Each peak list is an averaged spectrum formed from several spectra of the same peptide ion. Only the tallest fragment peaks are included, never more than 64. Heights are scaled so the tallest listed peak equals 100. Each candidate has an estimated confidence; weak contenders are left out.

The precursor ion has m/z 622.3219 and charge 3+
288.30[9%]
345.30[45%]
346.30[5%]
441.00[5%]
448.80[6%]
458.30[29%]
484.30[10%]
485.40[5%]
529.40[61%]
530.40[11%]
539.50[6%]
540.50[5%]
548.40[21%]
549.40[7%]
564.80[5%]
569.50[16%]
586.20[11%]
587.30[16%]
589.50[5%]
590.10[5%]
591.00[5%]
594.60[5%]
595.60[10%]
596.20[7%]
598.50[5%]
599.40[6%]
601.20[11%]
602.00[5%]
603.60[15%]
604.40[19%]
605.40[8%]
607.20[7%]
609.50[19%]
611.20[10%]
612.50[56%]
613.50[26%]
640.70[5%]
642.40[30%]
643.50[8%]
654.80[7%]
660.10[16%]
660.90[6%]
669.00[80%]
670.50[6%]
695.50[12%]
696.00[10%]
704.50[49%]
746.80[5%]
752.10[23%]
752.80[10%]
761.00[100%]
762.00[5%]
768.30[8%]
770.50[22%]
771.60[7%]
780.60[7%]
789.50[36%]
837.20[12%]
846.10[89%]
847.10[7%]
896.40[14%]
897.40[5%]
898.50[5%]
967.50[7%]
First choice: DDVHDSVQAQQIALGLR [99%]
Formula: C78H129N25O28
Calculated monoisotopic mass: 1863.9439 Da
Protein match: Probable 5-methyltetrahydropteroyltriglutamate--homocysteine methyltransferase (met26, Q9UT19)
Organism: Schizosaccharomyces pombe
Residues whose order the peaks leave open: D1-V7
Assigned peaks: 288.30 [y_2]; 345.30 [y_3]; 448.80 [b_8 2+]; 458.30 [y_4]; 484.30 [b_9 2+]; 529.40 [y_5]; 530.40 [y_5 M+1]; 548.40 [b_10 2+]; 612.50 [b_11 2+]; 642.40 [y_6]; 643.50 [y_6 M+1]; 669.00 [b_12 2+]; 695.50 [b_13-H2O 2+]; 704.50 [b_13 2+]; 752.10 [b_14-H2O 2+]; 761.00 [b_14 2+]; 768.30 [b_7]; 770.50 [y_7]; 771.60 [y_7 M+1]; 789.50 [b_15 2+]; 846.10 [b_16 2+]; 896.40 [b_8]; 897.40 [b_8 M+1]; 967.50 [b_9]

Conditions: The sample material stems from Schizosaccharomyces pombe. These are CID spectra. Fragment tolerance: 0.5 m/z.